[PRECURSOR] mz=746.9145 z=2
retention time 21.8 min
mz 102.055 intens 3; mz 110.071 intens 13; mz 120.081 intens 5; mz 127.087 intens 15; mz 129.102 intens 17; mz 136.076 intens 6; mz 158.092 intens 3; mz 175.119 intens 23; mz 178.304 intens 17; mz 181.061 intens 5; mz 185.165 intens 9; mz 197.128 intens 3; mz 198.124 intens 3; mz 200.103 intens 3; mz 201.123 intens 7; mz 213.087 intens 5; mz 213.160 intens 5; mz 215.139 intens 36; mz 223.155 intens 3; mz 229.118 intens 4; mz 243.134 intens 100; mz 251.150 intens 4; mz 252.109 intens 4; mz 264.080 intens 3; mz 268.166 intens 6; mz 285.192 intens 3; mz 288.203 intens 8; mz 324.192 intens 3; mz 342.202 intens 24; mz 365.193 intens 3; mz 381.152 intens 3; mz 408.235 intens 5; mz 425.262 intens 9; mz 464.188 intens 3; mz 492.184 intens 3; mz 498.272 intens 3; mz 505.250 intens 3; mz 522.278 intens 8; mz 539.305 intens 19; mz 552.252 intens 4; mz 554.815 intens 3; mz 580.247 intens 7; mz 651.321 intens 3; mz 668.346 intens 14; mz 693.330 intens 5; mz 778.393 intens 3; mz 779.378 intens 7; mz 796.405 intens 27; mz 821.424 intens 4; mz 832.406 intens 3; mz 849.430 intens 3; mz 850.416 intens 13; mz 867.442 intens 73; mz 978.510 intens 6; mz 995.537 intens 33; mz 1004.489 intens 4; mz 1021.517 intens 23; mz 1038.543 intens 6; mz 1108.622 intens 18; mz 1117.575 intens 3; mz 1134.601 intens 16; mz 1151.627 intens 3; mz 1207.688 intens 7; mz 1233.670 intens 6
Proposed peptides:
1. LEVLK[+43.0058]AQENHIR (medium, 80%)
Matched peaks: [(243.134, "b2"), (867.442, "y7"), (215.139, "a2"), (796.405, "y6"), (342.202, "b3"), (175.119, "y1"), (1021.517, "y8-NH3"), (539.305, "y4"), (1134.601, "y9-NH3"), (668.346, "y5"), (850.416, "y7-NH3"), (110.071, "H immonium"), (185.165, "int VL-CO"), (425.262, "y3"), (288.203, "y2"), (522.278, "y4-NH3"), (779.378, "y6-NH3"), (201.123, "int EV-CO"), (1038.543, "y8"), (1233.670, "y10-NH3"), (213.160, "int VL"), (408.235, "y3-NH3"), (252.109, "int NH"), (229.118, "int EV"), (251.150, "int HI"), (381.152, "int ENH"), (102.055, "E immonium"), (200.103, "int AQ"), (1151.627, "y9"), (223.155, "int HI-CO"), (324.192, "b3-H2O"), (158.092, "y1-NH3"), (285.192, "int LK[+43.0058]"), (651.321, "y5-NH3"), (778.393, "y6-H2O"), (849.430, "y7-H2O"), (365.193, "int NHI")]

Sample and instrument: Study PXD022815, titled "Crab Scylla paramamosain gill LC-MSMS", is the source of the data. The sample was sourced from Scylla paramamosain. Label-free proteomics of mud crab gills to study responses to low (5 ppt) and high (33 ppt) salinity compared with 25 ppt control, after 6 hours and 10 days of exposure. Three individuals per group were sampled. For digestion, trypsin was used. Setup: Orbitrap Fusion Lumos, HCD.